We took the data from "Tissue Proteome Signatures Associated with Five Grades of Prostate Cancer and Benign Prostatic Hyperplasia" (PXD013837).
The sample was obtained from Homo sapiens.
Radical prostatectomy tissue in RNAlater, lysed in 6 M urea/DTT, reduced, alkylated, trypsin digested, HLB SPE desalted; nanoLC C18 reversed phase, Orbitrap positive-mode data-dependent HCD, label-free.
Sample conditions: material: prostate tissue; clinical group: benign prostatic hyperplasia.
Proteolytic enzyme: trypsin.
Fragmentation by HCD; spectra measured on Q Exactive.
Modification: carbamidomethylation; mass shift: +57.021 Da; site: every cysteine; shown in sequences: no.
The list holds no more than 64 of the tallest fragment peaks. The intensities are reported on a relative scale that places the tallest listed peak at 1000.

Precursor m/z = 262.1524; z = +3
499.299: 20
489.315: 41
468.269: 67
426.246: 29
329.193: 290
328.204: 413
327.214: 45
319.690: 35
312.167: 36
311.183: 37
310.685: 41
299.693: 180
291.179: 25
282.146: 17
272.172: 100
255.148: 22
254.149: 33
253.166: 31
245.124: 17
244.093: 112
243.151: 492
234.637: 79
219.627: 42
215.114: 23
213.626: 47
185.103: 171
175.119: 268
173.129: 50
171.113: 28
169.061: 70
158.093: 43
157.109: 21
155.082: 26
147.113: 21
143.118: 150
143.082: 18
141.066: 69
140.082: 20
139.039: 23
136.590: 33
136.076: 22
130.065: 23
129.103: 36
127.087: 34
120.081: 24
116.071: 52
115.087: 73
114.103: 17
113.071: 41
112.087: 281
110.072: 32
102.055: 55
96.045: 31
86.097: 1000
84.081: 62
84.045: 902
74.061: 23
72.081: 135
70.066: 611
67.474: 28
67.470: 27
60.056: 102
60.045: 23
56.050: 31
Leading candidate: EGLRGPR, firm
PTMs: none
Elemental formula: C32H57N13O10
Theoretical neutral mass: 783.4351 Da
Explained intensity: 78%
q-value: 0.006
Order not shown by the fragments: none
Assigned peaks:
mz,ion
70.066,Imm-P
84.045,Imm-E-H2O
86.097,Imm-L/I
102.055,a1
112.087,Imm-R-NH3
127.087,int(GP-CO)
136.590,y2²⁺
143.118,int(GL-CO)
155.082,int(GP)
157.109,y1-H2O
158.093,y1-NH3
169.061,b2-H2O
171.113,int(GL)
175.119,y1
219.627,b4-H2O²⁺
234.637,y4-NH3²⁺
243.151,y4²⁺
255.148,y2-NH3
272.172,y2
282.146,b3-H2O
291.179,y5-NH3²⁺
299.693,y5²⁺
311.183,y3-H2O
312.167,y3-NH3
319.690,y6-NH3²⁺
327.214,int(GLR)
328.204,y6²⁺
329.193,y3
468.269,y4-NH3